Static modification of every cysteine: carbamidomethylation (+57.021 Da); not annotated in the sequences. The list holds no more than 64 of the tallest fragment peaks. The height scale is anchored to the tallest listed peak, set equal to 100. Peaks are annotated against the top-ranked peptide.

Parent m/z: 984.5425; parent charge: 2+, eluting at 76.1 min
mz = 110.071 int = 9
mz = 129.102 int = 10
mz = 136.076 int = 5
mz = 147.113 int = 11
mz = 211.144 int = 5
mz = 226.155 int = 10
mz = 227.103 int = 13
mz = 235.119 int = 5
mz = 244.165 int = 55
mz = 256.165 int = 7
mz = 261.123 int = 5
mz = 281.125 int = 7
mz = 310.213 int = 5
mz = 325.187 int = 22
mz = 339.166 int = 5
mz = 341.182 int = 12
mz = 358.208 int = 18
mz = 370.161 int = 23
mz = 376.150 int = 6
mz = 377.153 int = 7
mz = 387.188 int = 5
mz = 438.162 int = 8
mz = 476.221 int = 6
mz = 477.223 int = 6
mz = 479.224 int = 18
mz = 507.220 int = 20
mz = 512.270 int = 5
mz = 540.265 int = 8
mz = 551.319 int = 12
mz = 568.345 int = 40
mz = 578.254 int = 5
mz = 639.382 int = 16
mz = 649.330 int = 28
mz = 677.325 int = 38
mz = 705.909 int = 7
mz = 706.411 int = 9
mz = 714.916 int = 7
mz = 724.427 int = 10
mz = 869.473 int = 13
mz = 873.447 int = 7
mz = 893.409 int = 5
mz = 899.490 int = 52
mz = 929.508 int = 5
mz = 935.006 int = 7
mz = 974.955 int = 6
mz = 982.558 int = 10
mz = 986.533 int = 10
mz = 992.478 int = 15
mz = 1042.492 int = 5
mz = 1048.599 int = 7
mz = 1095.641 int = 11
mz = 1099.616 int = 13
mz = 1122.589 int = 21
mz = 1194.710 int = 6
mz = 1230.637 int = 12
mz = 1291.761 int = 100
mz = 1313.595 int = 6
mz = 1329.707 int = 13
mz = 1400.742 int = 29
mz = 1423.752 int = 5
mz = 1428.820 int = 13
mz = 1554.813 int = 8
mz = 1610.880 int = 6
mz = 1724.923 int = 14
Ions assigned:
147.113: y_1
244.165: y_2
358.208: y_3
568.345: y_5
639.382: y_6
869.473: y_8
982.558: y_9
1095.641: y_10
1194.710: y_11
1291.761: y_12
1428.820: y_13
714.916: y_13²⁺
899.490: y_16²⁺
935.006: y_17²⁺
540.265: b_5
677.325: b_6
873.447: b_8
986.533: b_9
1099.616: b_10
1329.707: b_12
1400.742: b_13
1610.880: b_15
1724.923: b_16
129.102: y_1-H2O
226.155: y_2-H2O
341.182: y_3-NH3
551.319: y_5-NH3
705.909: y_13-H2O²⁺
512.270: a_5
649.330: a_6
211.144: int(PL)
227.103: int(PE)
235.119: int(HP)
281.125: int(E[Methyl]H)
310.213: int(PVL)
325.187: int(PLN)
370.161: int(PEE[Methyl])
507.220: int(PEE[Methyl]H)
110.071: imm(H)
706.411: y_13-H2O²⁺ iso1
Shortlist:
#1 VAPEE[Methyl]HPVLLTEAPLNPK: low
#2 VAPE[Methyl]EHPVLLTEAPLNPK: low
Same sequence; the site is what is uncertain.

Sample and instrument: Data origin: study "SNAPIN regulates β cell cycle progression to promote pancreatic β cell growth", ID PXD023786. The sample was obtained from Mus musculus. Sample conditions: strain: Min6; material: pancreatic beta cell line cells; treatment: anti-Flag pull-down; extract: Flag immunoprecipitation eluate. Digestion: trypsin. Instrument: Orbitrap Fusion Lumos; fragmentation: HCD.